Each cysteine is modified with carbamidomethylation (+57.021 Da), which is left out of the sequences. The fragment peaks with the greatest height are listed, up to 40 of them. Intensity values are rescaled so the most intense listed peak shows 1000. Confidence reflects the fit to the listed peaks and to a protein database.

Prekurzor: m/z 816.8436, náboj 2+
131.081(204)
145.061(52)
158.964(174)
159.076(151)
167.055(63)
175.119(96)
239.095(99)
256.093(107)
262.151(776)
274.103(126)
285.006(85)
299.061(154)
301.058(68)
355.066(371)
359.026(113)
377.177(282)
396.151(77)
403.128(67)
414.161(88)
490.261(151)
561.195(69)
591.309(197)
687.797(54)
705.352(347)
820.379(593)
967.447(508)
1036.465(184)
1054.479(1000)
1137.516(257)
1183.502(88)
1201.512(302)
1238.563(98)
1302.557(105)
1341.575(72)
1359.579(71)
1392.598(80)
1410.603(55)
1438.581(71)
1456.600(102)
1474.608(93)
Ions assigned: 131.081 a2, 159.076 b2, 175.119 y1, 256.093 b3-H2O, 262.151 y2, 274.103 b3, 377.177 y3, 414.161 b5-H2O, 490.261 y4, 561.195 b6-H2O, 591.309 y5, 705.352 y6, 820.379 y7, 967.447 y8, 1036.465 y9-H2O, 1054.479 y9, 1137.516 y10-CH4SO, 1183.502 y10-H2O, 1201.512 y10, 1238.563 y11-CH4SO, 1302.557 y11, 1341.575 y12-H2O, 1359.579 y12, 1410.603 y13-CH4SO, 1456.600 y13-H2O, 1474.608 y13
ID: SADGTM[Oxidation]SFDNTLDSR
Probability: 99%
Mods: oxidation on M6 | Theoretical neutral mass: 1631.6733 Da | Error: -0.4 ppm | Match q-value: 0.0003 | Source protein: A-type ATP synthase subunit E (atpE, A0A060HIZ5) | Protein's organism: Nitrososphaera viennensis

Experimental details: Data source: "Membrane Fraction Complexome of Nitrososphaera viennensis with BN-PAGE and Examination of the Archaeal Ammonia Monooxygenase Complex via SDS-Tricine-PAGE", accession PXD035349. Material from Nitrososphaera viennensis EN76 was analysed. Recorded for this sample: strain: EN76; material: membrane fraction; medium: freshwater medium with ammonium chloride and pyruvate; setting: continuous bioreactor culture; extract: n-dodecyl-beta-D-maltoside solubilised membrane proteins, gel bands. The proteins were cleaved with trypsin. The instrument in this experiment was Q Exactive HF. Multiply charged fragments may be listed at their singly charged m/z, since the data were charge-deconvoluted.